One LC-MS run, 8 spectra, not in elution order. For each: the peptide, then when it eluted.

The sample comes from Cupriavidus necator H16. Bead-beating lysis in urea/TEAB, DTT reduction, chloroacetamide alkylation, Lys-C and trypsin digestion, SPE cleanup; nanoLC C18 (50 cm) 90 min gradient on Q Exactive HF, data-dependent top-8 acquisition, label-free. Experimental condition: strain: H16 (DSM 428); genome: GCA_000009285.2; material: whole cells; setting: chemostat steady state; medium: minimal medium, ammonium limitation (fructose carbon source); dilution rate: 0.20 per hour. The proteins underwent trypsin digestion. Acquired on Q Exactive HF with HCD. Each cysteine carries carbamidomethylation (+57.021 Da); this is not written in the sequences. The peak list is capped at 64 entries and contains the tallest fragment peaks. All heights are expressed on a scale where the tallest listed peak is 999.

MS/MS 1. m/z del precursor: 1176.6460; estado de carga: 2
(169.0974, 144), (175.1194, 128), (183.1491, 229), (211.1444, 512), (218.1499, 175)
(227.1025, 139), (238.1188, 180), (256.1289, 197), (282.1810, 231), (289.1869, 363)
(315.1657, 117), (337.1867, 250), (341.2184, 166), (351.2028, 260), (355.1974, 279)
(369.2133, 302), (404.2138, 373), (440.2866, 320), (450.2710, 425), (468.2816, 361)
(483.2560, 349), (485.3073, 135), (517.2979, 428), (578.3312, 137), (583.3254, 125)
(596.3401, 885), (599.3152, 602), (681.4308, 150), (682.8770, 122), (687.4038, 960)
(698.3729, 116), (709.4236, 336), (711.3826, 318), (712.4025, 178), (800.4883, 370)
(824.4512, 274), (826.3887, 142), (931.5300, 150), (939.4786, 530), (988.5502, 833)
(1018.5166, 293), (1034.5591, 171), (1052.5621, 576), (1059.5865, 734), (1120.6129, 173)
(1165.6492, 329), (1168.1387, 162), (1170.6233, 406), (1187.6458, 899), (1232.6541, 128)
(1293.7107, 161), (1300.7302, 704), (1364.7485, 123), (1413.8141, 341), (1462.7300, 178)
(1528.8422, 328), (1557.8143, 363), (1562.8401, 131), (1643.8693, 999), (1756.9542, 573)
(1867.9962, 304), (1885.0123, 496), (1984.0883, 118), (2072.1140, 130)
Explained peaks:
218.1499  y2
289.1869  y3
404.2138  y4
517.2979  y5
687.4038  y7
800.4883  y8
931.5300  y9
988.5502  y10
1059.5865  y11
1187.6458  y12
1300.7302  y13
1413.8141  y14
1528.8422  y15
1643.8693  y16
1756.9542  y17
1885.0123  y18
1984.0883  y19
211.1444  b2
282.1810  b3
369.2133  b4
468.2816  b5
596.3401  b6
709.4236  b7
824.4512  b8
939.4786  b9
1052.5621  b10
1165.6492  b11
1293.7107  b12
1364.7485  b13
1170.6233  y12-NH3
1867.9962  y18-NH3
351.2028  b4-H2O
450.2710  b5-H2O
578.3312  b6-H2O
1034.5591  b10-H2O
183.1491  a2
341.2184  a4
440.2866  a5
681.4308  a7
1168.1387  precursor-NH3^2
169.0974  internal PA
238.1188  internal PAS-H2O
256.1289  internal PAS
315.1657  internal SVQ
355.1974  internal PASV
483.2560  internal PASVQ
Proposed sequence: LPASVQIDDLIQAGMIGLLDAAK, 0.98
tR = 82.9 min

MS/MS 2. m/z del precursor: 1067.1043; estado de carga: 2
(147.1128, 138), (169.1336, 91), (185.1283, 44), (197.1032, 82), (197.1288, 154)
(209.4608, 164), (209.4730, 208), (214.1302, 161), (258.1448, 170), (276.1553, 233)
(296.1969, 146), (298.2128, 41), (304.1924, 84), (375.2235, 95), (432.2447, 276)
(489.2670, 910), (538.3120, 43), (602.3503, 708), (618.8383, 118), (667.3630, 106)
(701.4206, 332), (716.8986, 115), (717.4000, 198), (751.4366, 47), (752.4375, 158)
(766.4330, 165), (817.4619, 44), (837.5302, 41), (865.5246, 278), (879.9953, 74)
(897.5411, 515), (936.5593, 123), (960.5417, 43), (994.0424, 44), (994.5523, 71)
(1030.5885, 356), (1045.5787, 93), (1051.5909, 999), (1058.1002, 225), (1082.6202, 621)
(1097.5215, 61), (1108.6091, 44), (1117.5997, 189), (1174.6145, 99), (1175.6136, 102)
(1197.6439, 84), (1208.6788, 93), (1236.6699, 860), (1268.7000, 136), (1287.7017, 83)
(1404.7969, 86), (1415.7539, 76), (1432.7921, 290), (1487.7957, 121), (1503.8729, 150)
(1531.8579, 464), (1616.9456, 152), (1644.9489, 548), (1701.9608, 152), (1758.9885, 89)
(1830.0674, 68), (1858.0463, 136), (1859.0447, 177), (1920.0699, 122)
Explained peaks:
147.1128  y1
276.1553  y2
375.2235  y3
432.2447  y4
489.2670  y5
602.3503  y6
701.4206  y7
897.5411  y9
1082.6202  y11
1197.6439  y12
1920.0699  y20
960.5417  y20^2
214.1302  b2
538.3120  b6
752.4375  b8
865.5246  b9
936.5593  b10
1051.5909  b11
1108.6091  b12
1236.6699  b13
618.8383  b13^2
667.3630  b14^2
1432.7921  b15
716.8986  b15^2
1531.8579  b16
766.4330  b16^2
1644.9489  b17
1701.9608  b18
1758.9885  b19
879.9953  b19^2
1858.0463  b20
994.0424  b21^2
258.1448  y2-H2O
197.1032  b2-NH3
1415.7539  b15-NH3
837.5302  a9
1208.6788  a13
1404.7969  a15
1503.8729  a16
1616.9456  a17
1830.0674  a20
1058.1002  precursor-H2O^2
169.1336  internal PV-CO
185.1283  internal IA
197.1288  internal PV
296.1969  internal PVV
298.2128  internal LIA
717.4000  b15^2 iso1
994.5523  b21^2 iso1
1859.0447  b20 iso1
Proposed sequence: GRPVGATLIADGQPVVIGGVEK, 0.99
tR = 42.2 min

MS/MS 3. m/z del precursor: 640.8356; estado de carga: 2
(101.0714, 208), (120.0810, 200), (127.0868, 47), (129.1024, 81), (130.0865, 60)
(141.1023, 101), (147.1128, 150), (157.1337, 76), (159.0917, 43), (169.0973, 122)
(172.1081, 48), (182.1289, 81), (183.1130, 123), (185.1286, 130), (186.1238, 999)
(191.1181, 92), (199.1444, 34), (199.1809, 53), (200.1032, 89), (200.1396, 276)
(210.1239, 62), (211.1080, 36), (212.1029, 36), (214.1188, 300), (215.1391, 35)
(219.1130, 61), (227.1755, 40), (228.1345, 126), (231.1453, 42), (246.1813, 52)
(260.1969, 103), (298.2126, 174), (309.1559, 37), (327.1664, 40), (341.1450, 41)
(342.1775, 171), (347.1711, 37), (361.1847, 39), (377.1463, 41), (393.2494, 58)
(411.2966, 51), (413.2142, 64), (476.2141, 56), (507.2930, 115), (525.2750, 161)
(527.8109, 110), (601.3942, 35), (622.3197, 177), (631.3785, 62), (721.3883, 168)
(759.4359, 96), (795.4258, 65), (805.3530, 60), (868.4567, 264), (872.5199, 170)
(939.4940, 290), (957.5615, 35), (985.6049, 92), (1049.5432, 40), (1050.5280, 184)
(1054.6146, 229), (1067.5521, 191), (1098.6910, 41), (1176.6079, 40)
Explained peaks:
147.1128  y1
246.1813  y2
393.2494  y3
507.2930  y4
622.3197  y5
721.3883  y6
868.4567  y7
939.4940  y8
1067.5521  y9
214.1188  b2
342.1775  b3
413.2142  b4
129.1024  y1-H2O
130.0865  y1-NH3
1049.5432  y9-H2O
1050.5280  y9-NH3
525.2750  y9-H2O^2
186.1238  a2
172.1081  internal QA-CO
191.1181  internal AF-CO
200.1032  internal QA
200.1396  internal VQ-CO
219.1130  internal AF
228.1345  internal VQ
347.1711  internal QAF
361.1847  internal NFV
377.1463  internal DNF
476.2141  internal FVDN
101.0714  Q immonium
120.0810  F immonium
Proposed sequence: NVQAFVDNFVK, 0.99
tR = 49.9 min

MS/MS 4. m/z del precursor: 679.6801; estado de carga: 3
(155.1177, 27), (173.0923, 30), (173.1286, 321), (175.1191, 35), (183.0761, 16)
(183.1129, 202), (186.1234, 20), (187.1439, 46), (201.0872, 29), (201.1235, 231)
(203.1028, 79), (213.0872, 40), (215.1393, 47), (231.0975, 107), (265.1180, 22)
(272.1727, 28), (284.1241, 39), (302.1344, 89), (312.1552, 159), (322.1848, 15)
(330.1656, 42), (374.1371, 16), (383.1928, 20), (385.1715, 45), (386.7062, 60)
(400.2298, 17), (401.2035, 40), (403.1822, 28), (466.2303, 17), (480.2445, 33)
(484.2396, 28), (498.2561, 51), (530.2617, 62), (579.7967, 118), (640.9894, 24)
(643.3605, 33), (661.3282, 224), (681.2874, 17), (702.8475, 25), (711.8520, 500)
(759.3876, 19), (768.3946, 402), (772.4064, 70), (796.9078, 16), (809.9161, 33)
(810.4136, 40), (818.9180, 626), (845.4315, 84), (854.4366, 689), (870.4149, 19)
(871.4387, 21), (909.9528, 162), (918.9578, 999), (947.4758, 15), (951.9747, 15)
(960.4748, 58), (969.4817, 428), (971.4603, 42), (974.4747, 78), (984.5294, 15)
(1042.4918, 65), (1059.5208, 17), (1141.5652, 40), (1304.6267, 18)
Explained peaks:
175.1191  y1
272.1727  y2
400.2298  y3
643.3605  y5
322.1848  y5^2
772.4064  y6
386.7062  y6^2
1059.5208  y9
530.2617  y9^2
579.7967  y10^2
661.3282  y11^2
711.8520  y12^2
768.3946  y13^2
818.9180  y14^2
854.4366  y15^2
918.9578  y16^2
969.4817  y17^2
201.1235  b2
330.1656  b3
401.2035  b4
971.4603  y8-NH3
1042.4918  y9-NH3
1141.5652  y10-NH3
1304.6267  y11-NH3
702.8475  y12-H2O^2
759.3876  y13-H2O^2
809.9161  y14-H2O^2
845.4315  y15-H2O^2
909.9528  y16-H2O^2
960.4748  y17-H2O^2
183.1129  b2-H2O
312.1552  b3-H2O
383.1928  b4-H2O
484.2396  b5-H2O
173.1286  a2
173.0923  internal AT
183.0761  internal EA-H2O
187.1439  internal TL-CO
201.0872  internal EA
203.1028  internal TE-CO
213.0872  internal TE-H2O
215.1393  internal TL
231.0975  internal TE
265.1180  internal TY
284.1241  internal TEA-H2O
302.1344  internal TEA
403.1822  internal TEAT
810.4136  y14-H2O^2 iso1
Proposed sequence: VTEATLTYVATDESRQPR, 0.99
tR = 32.4 min

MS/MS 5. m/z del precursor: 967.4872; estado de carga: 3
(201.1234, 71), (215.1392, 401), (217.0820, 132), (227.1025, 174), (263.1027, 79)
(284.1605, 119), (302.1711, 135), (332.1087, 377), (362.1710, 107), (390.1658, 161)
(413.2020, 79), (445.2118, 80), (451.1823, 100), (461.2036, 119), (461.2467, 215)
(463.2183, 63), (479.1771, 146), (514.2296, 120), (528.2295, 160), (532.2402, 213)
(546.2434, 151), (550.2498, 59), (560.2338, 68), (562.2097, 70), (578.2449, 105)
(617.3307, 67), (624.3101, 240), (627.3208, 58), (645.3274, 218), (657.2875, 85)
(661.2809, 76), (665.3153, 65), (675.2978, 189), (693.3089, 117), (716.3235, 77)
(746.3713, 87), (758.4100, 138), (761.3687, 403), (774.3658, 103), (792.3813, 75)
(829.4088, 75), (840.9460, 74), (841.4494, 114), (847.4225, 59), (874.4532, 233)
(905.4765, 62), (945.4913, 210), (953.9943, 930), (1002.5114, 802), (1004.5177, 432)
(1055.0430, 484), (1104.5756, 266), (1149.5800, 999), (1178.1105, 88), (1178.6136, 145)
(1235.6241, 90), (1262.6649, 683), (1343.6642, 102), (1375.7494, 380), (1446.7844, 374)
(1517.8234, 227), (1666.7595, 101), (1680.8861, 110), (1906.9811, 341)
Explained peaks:
461.2467  y4
624.3101  y5
761.3687  y6
874.4532  y7
945.4913  y8
1002.5114  y9
1149.5800  y10
1262.6649  y11
1375.7494  y12
1446.7844  y13
1517.8234  y14
1680.8861  y15
840.9460  y15^2
905.4765  y16^2
1906.9811  y17
953.9943  y17^2
1004.5177  y18^2
1055.0430  y19^2
1104.5756  y20^2
1178.1105  y21^2
1235.6241  y22^2
1343.6642  y24^2
215.1392  b2
302.1711  b3
546.2434  b5
693.3089  b6
792.3813  b7
284.1605  b3-H2O
413.2020  b4-H2O
528.2295  b5-H2O
675.2978  b6-H2O
774.3658  b7-H2O
665.3153  a6
201.1234  internal LS
217.0820  internal SE
227.1025  internal PE
263.1027  internal DF
332.1087  internal SED
362.1710  internal DFV
390.1658  internal PEY
461.2036  internal PEYA
463.2183  internal DFVT
479.1771  internal SEDF
532.2402  internal PEYAA
645.3274  internal PEYAAL
841.4494  y15^2 iso1
1178.6136  y21^2 iso1
Proposed sequence: TLSEDFVTTPEYAALLFGALHYSQAR, 0.99
tR = 68.0 min

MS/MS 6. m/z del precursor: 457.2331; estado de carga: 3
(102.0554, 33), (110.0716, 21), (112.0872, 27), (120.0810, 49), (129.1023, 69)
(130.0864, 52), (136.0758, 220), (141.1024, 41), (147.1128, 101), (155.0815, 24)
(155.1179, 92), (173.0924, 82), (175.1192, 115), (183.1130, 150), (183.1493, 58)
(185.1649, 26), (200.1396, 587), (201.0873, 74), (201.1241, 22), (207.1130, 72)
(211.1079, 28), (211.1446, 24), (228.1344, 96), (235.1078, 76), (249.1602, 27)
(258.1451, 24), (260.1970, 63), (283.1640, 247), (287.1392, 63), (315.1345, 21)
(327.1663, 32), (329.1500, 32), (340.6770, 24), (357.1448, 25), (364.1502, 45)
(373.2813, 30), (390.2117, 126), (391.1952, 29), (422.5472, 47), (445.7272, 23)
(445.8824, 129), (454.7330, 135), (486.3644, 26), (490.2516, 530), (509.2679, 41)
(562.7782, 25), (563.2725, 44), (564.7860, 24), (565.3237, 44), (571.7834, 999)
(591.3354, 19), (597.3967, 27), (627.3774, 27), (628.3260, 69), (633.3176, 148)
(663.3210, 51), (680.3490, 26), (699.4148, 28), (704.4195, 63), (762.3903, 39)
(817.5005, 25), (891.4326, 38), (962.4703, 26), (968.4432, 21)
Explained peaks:
175.1192  y1
565.3237  y4
283.1640  y4^2
680.3490  y5
340.6770  y5^2
390.2117  y6^2
454.7330  y7^2
490.2516  y8^2
571.7834  y9^2
628.3260  y10^2
228.1344  b2
391.1952  b3
663.3210  y5-NH3
762.3903  y6-NH3
891.4326  y7-NH3
445.7272  y7-H2O^2
962.4703  y8-NH3
562.7782  y9-H2O^2
563.2725  y9-NH3^2
211.1079  b2-NH3
200.1396  a2
173.0924  internal AE-CO
201.0873  internal AE
207.1130  internal YA-CO
235.1078  internal YA
364.1502  internal YAE
102.0554  E immonium
112.0872  R-NH3 immonium
120.0810  F immonium
136.0758  Y immonium
Proposed sequence: NLYAEVDFSRR, 0.99
tR = 35.0 min

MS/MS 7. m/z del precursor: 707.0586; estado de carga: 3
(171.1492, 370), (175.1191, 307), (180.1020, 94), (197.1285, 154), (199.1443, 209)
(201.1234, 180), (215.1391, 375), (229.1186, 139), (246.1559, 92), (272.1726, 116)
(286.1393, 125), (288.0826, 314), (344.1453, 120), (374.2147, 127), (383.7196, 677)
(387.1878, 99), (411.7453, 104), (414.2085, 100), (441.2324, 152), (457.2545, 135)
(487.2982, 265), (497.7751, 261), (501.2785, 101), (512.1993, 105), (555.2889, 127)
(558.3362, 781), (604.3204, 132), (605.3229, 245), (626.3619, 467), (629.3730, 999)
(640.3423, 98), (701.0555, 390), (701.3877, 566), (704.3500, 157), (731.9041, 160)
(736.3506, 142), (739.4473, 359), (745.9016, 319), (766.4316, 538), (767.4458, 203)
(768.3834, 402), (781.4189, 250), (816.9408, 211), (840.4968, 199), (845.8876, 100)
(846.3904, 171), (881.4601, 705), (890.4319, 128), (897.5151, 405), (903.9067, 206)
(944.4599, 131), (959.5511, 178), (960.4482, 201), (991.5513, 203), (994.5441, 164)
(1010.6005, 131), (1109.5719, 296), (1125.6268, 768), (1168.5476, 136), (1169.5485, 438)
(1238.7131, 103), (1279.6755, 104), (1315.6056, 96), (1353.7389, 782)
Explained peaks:
175.1191  y1
246.1559  y2
374.2147  y3
487.2982  y4
558.3362  y5
629.3730  y6
766.4316  y7
383.7196  y7^2
881.4601  y8
441.2324  y8^2
994.5441  y9
497.7751  y9^2
1109.5719  y10
555.2889  y10^2
1279.6755  y12
640.3423  y12^2
414.2085  b3
626.3619  b5
739.4473  b6
840.4968  b7
897.5151  b8
1010.6005  b9
1125.6268  b10
1238.7131  b11
1353.7389  b12
745.9016  b13^2
781.4189  b14^2
816.9408  b15^2
411.7453  b7-H2O^2
701.0555  precursor-H2O^3
701.3877  precursor-NH3^3
197.1285  internal LT-H2O
201.1234  internal LD-CO
215.1391  internal LT
229.1186  internal LD
286.1393  internal GLD
344.1453  internal DLD
387.1878  internal TGLD
Proposed sequence: RQELVLTGLDLDHAALQAR, 0.99
tR = 44.0 min

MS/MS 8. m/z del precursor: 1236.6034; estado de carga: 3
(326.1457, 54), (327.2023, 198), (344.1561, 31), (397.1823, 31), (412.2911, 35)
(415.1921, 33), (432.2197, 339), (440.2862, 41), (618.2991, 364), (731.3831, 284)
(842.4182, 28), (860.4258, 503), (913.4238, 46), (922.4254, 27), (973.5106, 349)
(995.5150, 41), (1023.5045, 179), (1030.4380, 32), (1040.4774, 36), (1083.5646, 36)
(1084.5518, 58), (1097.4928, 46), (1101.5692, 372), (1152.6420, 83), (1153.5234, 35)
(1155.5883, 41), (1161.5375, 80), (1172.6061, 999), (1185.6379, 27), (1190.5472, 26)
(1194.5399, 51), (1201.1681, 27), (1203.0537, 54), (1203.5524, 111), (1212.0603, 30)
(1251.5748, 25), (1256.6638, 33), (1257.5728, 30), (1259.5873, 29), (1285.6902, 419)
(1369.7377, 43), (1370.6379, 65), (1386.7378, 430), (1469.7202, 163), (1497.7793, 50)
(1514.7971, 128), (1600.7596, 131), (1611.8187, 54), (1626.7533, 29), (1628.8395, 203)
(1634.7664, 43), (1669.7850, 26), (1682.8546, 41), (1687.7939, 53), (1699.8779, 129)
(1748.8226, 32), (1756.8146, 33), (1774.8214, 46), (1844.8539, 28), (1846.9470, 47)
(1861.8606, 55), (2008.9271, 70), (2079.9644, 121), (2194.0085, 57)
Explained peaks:
432.2197  y3
618.2991  y4
731.3831  y5
860.4258  y6
973.5106  y7
1101.5692  y8
1172.6061  y9
1285.6902  y10
1386.7378  y11
1514.7971  y12
1628.8395  y13
1699.8779  y14
1846.9470  y15
1634.7664  y29^2
327.2023  b3
440.2862  b4
1023.5045  b10
1469.7202  b14
1600.7596  b15
1687.7939  b16
1774.8214  b17
1861.8606  b18
2008.9271  b19
2079.9644  b20
1040.4774  b20^2
2194.0085  b21
1161.5375  b22^2
1212.0603  b23^2
415.1921  y3-NH3
842.4182  y6-H2O
1083.5646  y8-H2O
1084.5518  y8-NH3
1155.5883  y9-NH3
1497.7793  y12-NH3
1611.8187  y13-NH3
1682.8546  y14-NH3
1669.7850  b16-H2O
1756.8146  b17-H2O
922.4254  b18-H2O^2
1203.0537  b23-H2O^2
1203.5524  b23-NH3^2
1259.5873  b24-H2O^2
412.2911  a4
995.5150  a10
326.1457  internal NQT-H2O
344.1561  internal NQT
Proposed sequence: LVNLGCATGHPSYVMSSSFANQTIAQIELWQER, 0.99
tR = 60.4 min